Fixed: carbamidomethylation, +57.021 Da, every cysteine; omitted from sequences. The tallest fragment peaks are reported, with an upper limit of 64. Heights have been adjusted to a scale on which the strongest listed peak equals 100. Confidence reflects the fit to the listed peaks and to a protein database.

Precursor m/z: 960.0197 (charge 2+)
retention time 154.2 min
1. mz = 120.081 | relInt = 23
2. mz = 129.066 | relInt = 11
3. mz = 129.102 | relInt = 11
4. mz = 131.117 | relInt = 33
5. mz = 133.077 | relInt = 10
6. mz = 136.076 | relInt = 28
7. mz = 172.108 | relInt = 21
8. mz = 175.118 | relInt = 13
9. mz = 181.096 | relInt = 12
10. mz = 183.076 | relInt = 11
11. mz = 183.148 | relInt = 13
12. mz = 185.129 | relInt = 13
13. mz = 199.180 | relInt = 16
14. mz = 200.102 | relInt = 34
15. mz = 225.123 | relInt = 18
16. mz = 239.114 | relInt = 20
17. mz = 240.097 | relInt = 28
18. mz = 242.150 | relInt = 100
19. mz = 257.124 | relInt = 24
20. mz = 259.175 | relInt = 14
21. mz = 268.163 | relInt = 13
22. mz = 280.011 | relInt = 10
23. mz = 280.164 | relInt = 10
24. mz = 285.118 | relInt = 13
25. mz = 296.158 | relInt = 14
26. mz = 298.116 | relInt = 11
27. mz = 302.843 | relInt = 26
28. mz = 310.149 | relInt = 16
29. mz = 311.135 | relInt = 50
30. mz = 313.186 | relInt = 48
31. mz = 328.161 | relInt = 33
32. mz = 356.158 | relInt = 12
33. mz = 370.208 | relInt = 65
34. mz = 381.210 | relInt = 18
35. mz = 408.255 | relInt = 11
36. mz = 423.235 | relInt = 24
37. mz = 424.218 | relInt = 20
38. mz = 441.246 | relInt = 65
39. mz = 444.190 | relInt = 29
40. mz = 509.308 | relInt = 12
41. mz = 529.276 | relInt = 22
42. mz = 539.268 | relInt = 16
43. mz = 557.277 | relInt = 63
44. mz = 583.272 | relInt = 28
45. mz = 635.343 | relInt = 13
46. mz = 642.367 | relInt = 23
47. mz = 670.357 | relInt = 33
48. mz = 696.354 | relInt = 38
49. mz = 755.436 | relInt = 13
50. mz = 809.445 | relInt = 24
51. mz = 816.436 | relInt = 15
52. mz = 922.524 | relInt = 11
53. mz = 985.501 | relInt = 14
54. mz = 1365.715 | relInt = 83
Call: IQQALPSMGALILSDYAK (prob. 99%)
Modifications: none
Elemental formula: C86H143N21O26S
Monoisotopic mass: 1918.0234 Da
Intensity explained: 52%
Backbone bonds with an ion: 9 of 17
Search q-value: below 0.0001
Order not shown by the fragments: I1-Q2, P6-A10, S14-D15, Y16-K18
Identified fragments:
129.102 y1-H2O
136.076 immonium Y
225.123 b2-NH3
242.150 b2
313.186 QAL internal
328.161 QQA internal
370.208 b3
381.210 y3
423.235 b4-H2O
424.218 b4-NH3
441.246 b4
444.190 PSMGA internal
557.277 PSMGAL internal
583.272 y5
696.354 y6
809.445 y7
922.524 y8
1365.715 y13

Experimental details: Species listed for the study: Candida albicans and Proteus mirabilis HI4320. The sample: strain: HI4320; medium: KBM cell culture medium; treatment: none (unconditioned medium); time: 5 h. Digestion was done with trypsin. Spectra from Q Exactive HF.